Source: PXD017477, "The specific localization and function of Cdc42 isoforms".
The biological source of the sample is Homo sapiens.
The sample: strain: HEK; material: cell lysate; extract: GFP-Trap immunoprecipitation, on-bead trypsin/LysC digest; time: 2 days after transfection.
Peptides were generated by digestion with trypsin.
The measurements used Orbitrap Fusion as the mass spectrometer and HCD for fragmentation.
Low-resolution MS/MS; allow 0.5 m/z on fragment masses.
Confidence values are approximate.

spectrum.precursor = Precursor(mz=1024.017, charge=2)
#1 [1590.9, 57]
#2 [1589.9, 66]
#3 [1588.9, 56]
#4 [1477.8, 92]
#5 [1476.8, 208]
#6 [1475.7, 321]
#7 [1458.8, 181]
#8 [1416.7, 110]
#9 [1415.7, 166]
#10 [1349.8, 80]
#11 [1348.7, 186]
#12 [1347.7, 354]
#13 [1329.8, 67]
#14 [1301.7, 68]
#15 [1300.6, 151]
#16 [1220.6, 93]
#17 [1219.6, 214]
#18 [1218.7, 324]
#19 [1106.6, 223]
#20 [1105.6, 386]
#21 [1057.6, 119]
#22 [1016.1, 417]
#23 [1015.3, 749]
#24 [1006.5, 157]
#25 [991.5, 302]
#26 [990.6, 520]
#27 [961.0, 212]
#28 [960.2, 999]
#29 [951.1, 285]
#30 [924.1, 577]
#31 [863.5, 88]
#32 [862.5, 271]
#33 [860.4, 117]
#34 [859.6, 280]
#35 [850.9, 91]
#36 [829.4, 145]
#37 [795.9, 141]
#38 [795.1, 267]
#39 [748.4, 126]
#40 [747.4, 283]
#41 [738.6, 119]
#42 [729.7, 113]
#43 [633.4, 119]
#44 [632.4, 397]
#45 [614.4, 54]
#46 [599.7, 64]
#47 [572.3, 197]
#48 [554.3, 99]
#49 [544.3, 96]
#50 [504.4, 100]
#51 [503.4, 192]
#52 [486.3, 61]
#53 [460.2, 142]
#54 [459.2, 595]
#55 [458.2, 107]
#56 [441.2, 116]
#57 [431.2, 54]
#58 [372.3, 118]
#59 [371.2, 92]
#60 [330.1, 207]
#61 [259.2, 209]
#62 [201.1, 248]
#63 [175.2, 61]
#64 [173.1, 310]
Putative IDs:
1. SIQ(deam)EIQELDKDDESLRK, probability 99%
PTMs: deamidation on Q3 | Backbone bonds with an ion: 13 of 16 | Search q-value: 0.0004 | Protein: Rho GDP-dissociation inhibitor 1 (ARHGDIA, P52565) | Taxon: Homo sapiens | Neutral mass: 2046.019 Da
Ion assignments: a2 = 173.1, b2 = 201.1, b3 = 330.1, a4 = 431.2, b4-H2O = 441.2, b4 = 459.2, b4 13C = 460.2, y4-NH3 = 486.3, y4 = 503.4, a5 = 544.3, b5-H2O = 554.3, b5 = 572.3, y5-H2O = 614.4, y5 = 632.4, y5 13C = 633.4, y12++ = 738.6, y6 = 747.4, y6 13C = 748.4, y13++ = 795.1, b7 = 829.4, y14++ = 859.6, y7 = 862.5, y7 13C = 863.5, y15++ = 924.1, b16++ = 951.1, y8 = 990.6, y8 13C = 991.5, p-H2O++ = 1015.3, b9 = 1057.6, y9 = 1105.6, y9 13C = 1106.6, y10 = 1218.7, y10 13C = 1219.6, b11 = 1300.6, b11 13C = 1301.7, y11-H2O = 1329.8, y11 = 1347.7, y11 13C = 1348.7, b12 = 1415.7, b12 13C = 1416.7, y12-NH3 = 1458.8, y12 = 1475.7, y12 13C = 1476.8, y13 = 1588.9, y13 13C = 1589.9